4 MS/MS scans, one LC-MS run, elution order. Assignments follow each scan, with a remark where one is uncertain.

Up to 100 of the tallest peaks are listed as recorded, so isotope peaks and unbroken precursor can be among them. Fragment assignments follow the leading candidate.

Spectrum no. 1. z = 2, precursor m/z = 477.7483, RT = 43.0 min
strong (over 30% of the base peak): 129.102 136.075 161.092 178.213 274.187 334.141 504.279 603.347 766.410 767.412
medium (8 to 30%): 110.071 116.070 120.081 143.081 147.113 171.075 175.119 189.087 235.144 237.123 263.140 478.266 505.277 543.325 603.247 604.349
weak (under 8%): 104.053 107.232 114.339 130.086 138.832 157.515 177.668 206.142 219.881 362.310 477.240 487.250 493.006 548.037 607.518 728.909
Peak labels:
136.075  Imm-Y
161.092  a2
171.075  b2-H2O
175.119  y1
189.087  b2
235.144  int(YV-CO)
263.140  int(YV)
274.187  y2
334.141  b3-H2O
487.250  y4-NH3
504.279  y4
603.347  y5
604.349  y5 iso1
766.410  y6
767.412  y6 iso1
Plausible peptides:
1) STYVTEVR | good

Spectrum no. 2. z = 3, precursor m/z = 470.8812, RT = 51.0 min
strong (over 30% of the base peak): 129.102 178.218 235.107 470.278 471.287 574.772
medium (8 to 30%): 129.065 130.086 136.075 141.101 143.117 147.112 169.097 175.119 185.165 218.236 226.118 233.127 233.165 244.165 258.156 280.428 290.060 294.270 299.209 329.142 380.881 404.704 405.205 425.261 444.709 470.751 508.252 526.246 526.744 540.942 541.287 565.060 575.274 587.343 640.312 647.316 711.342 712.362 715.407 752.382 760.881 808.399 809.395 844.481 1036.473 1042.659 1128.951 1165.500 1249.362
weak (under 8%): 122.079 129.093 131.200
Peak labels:
136.075  Imm-Y
175.119  y1
235.107  a2
258.156  y4²⁺
444.709  y7²⁺
526.246  y8²⁺
526.744  y8²⁺ iso1
574.772  y9²⁺
575.274  y9²⁺ iso1
Plausible peptides:
1) DFPYEEDSRPR | good

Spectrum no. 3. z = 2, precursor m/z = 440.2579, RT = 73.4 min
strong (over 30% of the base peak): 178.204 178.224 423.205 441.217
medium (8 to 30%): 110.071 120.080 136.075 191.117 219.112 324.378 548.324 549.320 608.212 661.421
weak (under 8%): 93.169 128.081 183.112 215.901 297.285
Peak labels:
120.080  Imm-F
136.075  Imm-Y
191.117  a2
219.112  b2
548.324  y4
Plausible peptides:
1) FALPYIR | tentative

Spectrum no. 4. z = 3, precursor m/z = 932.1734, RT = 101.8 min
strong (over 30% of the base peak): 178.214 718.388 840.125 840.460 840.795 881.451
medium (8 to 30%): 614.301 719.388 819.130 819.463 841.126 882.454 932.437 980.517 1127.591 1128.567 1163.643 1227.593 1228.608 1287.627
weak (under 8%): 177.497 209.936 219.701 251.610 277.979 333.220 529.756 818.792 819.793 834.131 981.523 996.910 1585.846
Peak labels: nothing assigned
Plausible peptides: unknown
Part of the spectrum fits: YFAGNLASGGAAGATSLC(cam)FVYPLDFAR/3 at m/z 932.79, with y6 718.388, y7 881.451, y8 980.517, y9 1127.591, y10 1287.627

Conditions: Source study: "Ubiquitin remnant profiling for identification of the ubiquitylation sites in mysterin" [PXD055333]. Sampled organism(s): Homo sapiens. The sample: strain: HEK293T; material: cells; genotype: mysterin RING finger and ATPase mutant (H4014N/K2426A/K2775A) overexpression; extract: K-ε-GG ubiquitin remnant peptide enrichment. Protease for the digest: trypsin. Instrument = Orbitrap Fusion Lumos; fragmentation = HCD.